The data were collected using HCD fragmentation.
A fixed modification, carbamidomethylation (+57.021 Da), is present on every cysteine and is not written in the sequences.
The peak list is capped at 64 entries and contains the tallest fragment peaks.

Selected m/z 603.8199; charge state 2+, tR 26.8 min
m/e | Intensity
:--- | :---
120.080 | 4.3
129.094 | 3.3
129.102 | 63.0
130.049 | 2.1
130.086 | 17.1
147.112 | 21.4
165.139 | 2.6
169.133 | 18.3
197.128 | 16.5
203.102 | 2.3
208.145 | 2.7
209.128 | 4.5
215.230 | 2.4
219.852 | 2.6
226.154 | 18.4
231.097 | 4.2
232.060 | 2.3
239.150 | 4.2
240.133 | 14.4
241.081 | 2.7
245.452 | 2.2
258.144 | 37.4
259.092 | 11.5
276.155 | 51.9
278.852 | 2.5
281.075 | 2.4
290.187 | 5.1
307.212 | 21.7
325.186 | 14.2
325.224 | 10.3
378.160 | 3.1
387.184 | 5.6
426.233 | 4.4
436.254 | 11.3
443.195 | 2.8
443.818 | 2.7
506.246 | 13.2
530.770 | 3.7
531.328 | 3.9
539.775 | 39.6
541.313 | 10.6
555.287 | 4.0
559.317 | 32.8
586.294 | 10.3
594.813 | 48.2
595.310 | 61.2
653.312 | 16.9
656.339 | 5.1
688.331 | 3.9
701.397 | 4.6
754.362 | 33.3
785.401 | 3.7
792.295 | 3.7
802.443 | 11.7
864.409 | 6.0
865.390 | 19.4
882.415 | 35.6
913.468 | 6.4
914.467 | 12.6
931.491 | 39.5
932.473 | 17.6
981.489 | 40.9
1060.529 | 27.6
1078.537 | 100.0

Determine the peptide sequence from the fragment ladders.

Precursor neutral mass is 1205.625 Da (m/z 603.8199, charge state 2+).

Start at 19.018 (water plus a proton) and follow the y series from the C-terminus:
y1 147.112: +128.094 = K
y2 276.155: +129.043 = E
y4 506.246: +230.091 = a gap that could be E + T, or M + V
y5 653.312: +147.066 = F
y6 754.362: +101.050 = T
y7 882.415: +128.053 = Q
y8 981.489: +99.074 = V
y9 1078.537: +97.048 = P
Going from the last y ion to the whole peptide (MH+): 128.10 = K

b ladder from the N-terminus, baseline proton = 1.007:
b2 226.154: +225.147 = a gap that could be K + P
b3 325.224: +99.070 = V
b(n) 701.397: +376.173 = an open gap
b(n) 802.443: +101.046 = T
b(n) 931.491: +129.048 = E
b(n) 1060.529: +129.038 = E
The last b ion falls 128.09 short of MH+ minus water, which corresponds to K

The matching peptide is KPVQTFTEEK; 1205.629 Da is its calculated mass.

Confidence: very strong, 99%
Peak annotations:
  1078.537 y9
  129.102 y1-H2O
  595.310 precursor-NH3++
  276.155 y2
  594.813 precursor-H2O++
  981.489 y8
  539.775 y9++
  931.491 b8
  258.144 y2-H2O
  882.415 y7
  754.362 y6
  1060.529 b9
  307.212 b3-H2O
  147.112 y1
  865.390 y7-NH3
  226.154 b2
  169.133 int(PV-CO)
  130.086 y1-NH3
  653.312 y5
  197.128 int(PV)
  325.186 int(PVQ)
  506.246 y4
  914.467 b8-NH3
  802.443 b7
  259.092 int(EE)
  436.254 b4-NH3
  325.224 b3
  913.468 b8-H2O
  864.409 y7-H2O
  387.184 y3-H2O
  701.397 b6
  209.128 b2-NH3
  426.233 int(PVQT)
  120.080 imm(F)
  231.097 int(TE)
  530.770 b9++
  208.145 b2-H2O
  241.081 int(EE-H2O)
  203.102 int(TE-CO)